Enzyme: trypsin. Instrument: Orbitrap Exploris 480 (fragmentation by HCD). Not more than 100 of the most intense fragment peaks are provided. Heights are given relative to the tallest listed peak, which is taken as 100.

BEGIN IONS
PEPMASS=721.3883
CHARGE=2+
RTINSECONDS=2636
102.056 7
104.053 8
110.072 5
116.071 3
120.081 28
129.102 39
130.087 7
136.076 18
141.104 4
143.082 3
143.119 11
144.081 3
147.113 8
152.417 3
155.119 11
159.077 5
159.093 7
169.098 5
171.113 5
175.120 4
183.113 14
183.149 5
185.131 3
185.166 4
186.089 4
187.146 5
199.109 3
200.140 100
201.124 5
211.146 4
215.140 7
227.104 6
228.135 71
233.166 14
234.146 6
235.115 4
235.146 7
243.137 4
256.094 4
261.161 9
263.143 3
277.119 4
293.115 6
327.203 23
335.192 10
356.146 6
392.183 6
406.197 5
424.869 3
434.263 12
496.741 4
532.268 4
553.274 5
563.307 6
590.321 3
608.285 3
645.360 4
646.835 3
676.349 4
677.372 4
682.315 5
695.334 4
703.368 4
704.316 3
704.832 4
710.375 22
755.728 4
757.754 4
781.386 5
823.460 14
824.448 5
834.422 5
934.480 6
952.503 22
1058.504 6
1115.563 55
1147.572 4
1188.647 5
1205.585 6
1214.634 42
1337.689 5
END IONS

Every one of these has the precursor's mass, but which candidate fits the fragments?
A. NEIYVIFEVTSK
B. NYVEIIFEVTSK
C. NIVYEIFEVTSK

C; NIVYEIFEVTSK.

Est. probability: 0.99
What each peak is: 102.056 = imm E, 120.081 = imm F, 129.102 = y1-H2O, 130.087 = y1-NH3, 136.076 = imm Y, 147.113 = y1, 183.113 = int. VT-H2O, 200.140 = a2, 201.124 = int. VT, 215.140 = int. EI-CO, 228.135 = b2, 233.166 = int. IF-CO, 234.146 = y2, 243.137 = int. EI, 261.161 = int. IF, 277.119 = int. FE, 293.115 = int. YE, 327.203 = b3, 335.192 = y3, 392.183 = int. VYE, 406.197 = int. YEI, 434.263 = y4, 563.307 = y5, 710.375 = y6, 823.460 = y7, 952.503 = y8, 1115.563 = y9, 1214.634 = y10